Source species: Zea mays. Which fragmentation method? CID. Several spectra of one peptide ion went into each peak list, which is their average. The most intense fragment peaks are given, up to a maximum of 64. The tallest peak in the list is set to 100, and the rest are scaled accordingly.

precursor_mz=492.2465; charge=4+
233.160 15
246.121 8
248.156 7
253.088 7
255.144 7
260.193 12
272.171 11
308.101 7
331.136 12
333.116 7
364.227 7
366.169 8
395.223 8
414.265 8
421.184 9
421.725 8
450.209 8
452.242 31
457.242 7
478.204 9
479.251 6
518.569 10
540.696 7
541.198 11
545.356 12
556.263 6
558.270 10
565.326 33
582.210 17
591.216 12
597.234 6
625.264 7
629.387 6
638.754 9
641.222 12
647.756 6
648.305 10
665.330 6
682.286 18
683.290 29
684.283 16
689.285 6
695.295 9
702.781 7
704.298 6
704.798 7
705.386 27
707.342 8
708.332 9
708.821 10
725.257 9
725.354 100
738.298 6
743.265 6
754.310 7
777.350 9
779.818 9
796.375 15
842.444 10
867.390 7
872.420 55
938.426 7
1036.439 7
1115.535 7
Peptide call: WILHDWSDAHC[Carbamidomethyl]ATLLK (almost certain, 99%)
Modifications: carbamidomethylation on C11
Calculated monoisotopic mass: 1964.9567 Da
Share of listed intensity explained: 22%
Backbone bonds with an ion: 10 of 15
What each peak is:
233.160 15 none
246.121 8 none
248.156 7 none
253.088 7 none
255.144 7 none
260.193 12 y(2)
272.171 11 a(2)
308.101 7 none
331.136 12 none
333.116 7 int C[Carbamidomethyl]AT
364.227 7 int ILH
366.169 8 int LHD
395.223 8 none
414.265 8 none
421.184 9 none
421.725 8 y(7)^2
450.209 8 none
452.242 31 none
457.242 7 y(8)^2
478.204 9 none
479.251 6 int ILHD
518.569 10 y(13)^3
540.696 7 none
541.198 11 none
545.356 12 y(5)
556.263 6 y(14)^3
558.270 10 y(10)^2
565.326 33 none
582.210 17 none
591.216 12 none
597.234 6 none
625.264 7 none
629.387 6 none
638.754 9 none
641.222 12 none
647.756 6 none
648.305 10 none
665.330 6 b(5)
682.286 18 none
683.290 29 none
684.283 16 none
689.285 6 none
695.295 9 none
702.781 7 none
704.298 6 none
704.798 7 none
705.386 27 y(6)
707.342 8 none
708.332 9 none
708.821 10 y(12)^2
725.257 9 none
725.354 100 none
738.298 6 none
743.265 6 none
754.310 7 none
777.350 9 y(13)^2
779.818 9 none
796.375 15 none
842.444 10 y(7)
867.390 7 none
872.420 55 none
938.426 7 none
1036.439 7 none
1115.535 7 y(10)